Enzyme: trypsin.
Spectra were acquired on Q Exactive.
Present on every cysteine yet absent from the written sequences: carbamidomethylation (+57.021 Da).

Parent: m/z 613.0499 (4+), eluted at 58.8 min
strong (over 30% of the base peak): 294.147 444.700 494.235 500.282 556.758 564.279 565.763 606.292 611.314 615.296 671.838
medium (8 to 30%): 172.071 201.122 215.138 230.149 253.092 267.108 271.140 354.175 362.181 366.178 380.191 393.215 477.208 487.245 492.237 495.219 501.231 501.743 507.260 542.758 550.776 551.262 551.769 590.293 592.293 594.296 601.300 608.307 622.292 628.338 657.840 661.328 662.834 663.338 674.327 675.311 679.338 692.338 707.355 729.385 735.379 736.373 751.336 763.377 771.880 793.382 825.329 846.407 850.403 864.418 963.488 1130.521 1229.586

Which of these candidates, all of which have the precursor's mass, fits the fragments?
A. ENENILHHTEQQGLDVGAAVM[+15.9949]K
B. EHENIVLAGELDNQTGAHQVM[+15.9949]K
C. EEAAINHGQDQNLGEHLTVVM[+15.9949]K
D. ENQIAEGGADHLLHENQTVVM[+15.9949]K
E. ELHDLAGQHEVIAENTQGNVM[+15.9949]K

Answer: E
Matched b and y ions per candidate: 4 for A, 7 for B, 3 for C, 3 for D and 18 for E.

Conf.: 99%
Annotated peaks: 172.071 -> internal-GN, 215.138 -> a2+, 230.149 -> y2-CH4SO+, 253.092 -> internal-HD, 267.108 -> internal-HE, 271.140 -> internal-GNV, 294.147 -> y2+, 362.181 -> b3-H2O+, 366.178 -> internal-LHD, 380.191 -> b3+, 393.215 -> y3+, 477.208 -> b4-H2O+, 492.237 -> b9-H2O++, 494.235 -> internal-QHEV, 495.219 -> b4+, 500.282 -> y5-CH4SO+, 507.260 -> y4+, 556.758 -> b10-H2O++, 564.279 -> y5+, 565.763 -> b10++, 590.293 -> b5-H2O+, 606.292 -> b11-H2O++, 608.307 -> b5+, 615.296 -> b11++, 628.338 -> y6-CH4SO+, 661.328 -> b6-H2O+, 662.834 -> b12-H2O++, 663.338 -> b12-H2O++ iso1, 671.838 -> b12++, 675.311 -> y6-NH3+, 679.338 -> b6+, 692.338 -> y6+, 707.355 -> b13++, 729.385 -> y7-CH4SO+, 771.880 -> b14++, 793.382 -> y7+, 846.407 -> b8-H2O+, 864.418 -> b8+, 1130.521 -> b10+, 1229.586 -> b11+